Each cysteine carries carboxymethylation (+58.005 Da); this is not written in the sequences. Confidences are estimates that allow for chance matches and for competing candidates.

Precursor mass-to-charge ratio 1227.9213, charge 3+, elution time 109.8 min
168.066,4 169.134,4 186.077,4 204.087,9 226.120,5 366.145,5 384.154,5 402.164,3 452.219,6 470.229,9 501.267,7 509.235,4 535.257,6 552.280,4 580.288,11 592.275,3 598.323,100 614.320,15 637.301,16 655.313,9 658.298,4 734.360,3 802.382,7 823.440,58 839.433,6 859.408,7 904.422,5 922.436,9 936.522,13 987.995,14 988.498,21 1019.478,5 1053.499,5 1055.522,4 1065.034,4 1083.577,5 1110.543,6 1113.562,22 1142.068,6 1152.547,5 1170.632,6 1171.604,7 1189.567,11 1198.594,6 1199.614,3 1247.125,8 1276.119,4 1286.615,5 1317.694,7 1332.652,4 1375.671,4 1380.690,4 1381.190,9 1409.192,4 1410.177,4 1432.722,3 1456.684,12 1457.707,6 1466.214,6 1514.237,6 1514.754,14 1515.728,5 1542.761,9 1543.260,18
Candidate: TGDAGPVGPP(ox)GPP(ox)GPP(ox)GPPGPPSGGFDFSFLPQPPQEK [leaning]
Annotated peaks:
| m/z | ion |
|---|---|
| 501.267 | y4 |
| 598.323 | y5 |
| 823.440 | y7 |
| 936.522 | y8 |
| 1083.577 | y9 |
| 1170.632 | y10 |
| 1317.694 | y11 |
| 1432.722 | y12 |
| 987.995 | y18^2 |
| 1065.034 | y20^2 |
| 1113.562 | y21^2 |
| 1142.068 | y22^2 |
| 1198.594 | y23^2 |
| 1247.125 | y24^2 |
| 1380.690 | y27^2 |
| 1409.192 | y28^2 |
| 1514.237 | y30^2 |
| 1542.761 | y31^2 |
| 402.164 | b5 |
| 655.313 | b8 |
| 922.436 | b11 |
| 1019.478 | b12 |
| 1189.567 | b14 |
| 1286.615 | b15 |
| 1456.684 | b17 |
| 384.154 | b5-H2O |
| 580.288 | b7-H2O |
| 637.301 | b8-H2O |
| 734.360 | b9-H2O |
| 904.422 | b11-H2O |
| 226.120 | internal PQ |
| 452.219 | internal PPQE |
| 535.257 | internal PP(ox)GPP(ox)G |
| 988.498 | y18^2 iso1 |
| 1381.190 | y27^2 iso1 |
| 1543.260 | y31^2 iso1 |

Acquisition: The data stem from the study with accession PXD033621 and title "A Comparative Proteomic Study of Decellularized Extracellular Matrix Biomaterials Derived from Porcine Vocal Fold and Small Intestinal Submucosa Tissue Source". Species sampled: Sus scrofa. Conditions of this sample: material: vocal fold; treatment: decellularized. Cleavage enzyme: trypsin. The experiment used Orbitrap Fusion as its mass spectrometer.